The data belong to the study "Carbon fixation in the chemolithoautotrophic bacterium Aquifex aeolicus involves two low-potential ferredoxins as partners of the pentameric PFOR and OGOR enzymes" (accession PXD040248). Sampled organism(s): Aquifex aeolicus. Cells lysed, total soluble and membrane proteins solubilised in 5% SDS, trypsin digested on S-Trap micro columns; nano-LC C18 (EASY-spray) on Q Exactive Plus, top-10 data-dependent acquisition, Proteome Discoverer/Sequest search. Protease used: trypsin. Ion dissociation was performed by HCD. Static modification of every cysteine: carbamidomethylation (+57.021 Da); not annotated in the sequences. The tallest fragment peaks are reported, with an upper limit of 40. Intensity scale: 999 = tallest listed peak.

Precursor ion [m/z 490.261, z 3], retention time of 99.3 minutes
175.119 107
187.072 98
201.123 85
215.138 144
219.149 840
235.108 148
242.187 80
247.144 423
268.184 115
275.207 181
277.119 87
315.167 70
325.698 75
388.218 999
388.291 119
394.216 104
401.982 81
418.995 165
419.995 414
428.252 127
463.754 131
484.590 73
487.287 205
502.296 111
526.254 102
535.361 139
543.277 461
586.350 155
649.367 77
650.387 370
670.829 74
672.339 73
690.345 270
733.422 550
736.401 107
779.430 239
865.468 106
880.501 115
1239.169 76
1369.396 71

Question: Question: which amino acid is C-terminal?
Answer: The residue is lysine (K).

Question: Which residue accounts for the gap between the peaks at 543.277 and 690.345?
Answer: The observed gap, 147.068, agrees with the residue mass of phenylalanine (F), 147.068.

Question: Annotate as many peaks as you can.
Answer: 543.277 (b5), 650.387 (y5), 690.345 (b6), 779.430 (y6), 275.207 (y2), 535.361 (y4), 463.754 (y7 2+), 428.252 (b4), 388.291 (y3), 268.184 (y4 2+), 526.254 (b5-NH3), 325.698 (y5 2+), 672.339 (b6-H2O), 484.590 (precursor-NH3 3+), 315.167 (b3)

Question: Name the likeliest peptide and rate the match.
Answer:
1) KGELDFEDFIKK (99%)
Probably mixed in: VFFVVPGSK, 2+, precursor 490.28. Ions: 247.144 (b2), 388.218 (y4), 394.216 (b3), 487.287 (y5), 733.422 (y7)